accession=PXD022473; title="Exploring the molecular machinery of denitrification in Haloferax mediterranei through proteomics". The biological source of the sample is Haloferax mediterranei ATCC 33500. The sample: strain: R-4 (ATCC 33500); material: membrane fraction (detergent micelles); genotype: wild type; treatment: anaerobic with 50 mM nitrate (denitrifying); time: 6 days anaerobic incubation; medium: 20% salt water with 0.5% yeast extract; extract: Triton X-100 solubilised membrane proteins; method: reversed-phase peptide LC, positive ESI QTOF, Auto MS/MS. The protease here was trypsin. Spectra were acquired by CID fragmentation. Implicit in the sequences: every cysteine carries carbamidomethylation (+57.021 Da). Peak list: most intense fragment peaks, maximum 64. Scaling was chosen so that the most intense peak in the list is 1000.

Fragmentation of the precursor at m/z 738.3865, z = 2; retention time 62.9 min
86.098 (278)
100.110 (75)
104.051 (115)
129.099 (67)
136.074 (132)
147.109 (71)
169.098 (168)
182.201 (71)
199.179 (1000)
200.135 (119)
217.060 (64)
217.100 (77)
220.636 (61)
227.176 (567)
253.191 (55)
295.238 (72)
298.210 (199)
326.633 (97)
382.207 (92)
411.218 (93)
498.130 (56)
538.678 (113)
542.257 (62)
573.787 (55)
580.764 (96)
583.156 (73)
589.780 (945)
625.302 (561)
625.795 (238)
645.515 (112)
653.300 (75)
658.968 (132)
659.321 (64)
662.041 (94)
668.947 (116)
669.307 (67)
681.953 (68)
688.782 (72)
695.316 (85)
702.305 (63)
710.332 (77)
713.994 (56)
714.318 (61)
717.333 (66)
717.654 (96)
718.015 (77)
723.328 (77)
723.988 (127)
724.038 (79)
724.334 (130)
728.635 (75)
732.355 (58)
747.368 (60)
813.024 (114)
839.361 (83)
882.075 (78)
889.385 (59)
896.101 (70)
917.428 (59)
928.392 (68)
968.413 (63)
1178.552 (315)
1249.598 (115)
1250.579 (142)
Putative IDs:
1. IIAPLEEEYGVDK: strong
Modified residues: none; Calculated mass: 1474.7555 Da; Mass error: +2.0 ppm; Share of listed intensity explained: 51%; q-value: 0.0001
Fragment annotation:
  86.10 immonium L/I
  136.07 immonium Y
  169.10 internal-AP
  199.18 a2+
  227.18 b2+
  298.21 b3+
  589.78 y10++
  625.30 y11++
  710.33 y6+
  839.36 y7+
  968.41 y8+
  1178.55 y10+
  1249.60 y11+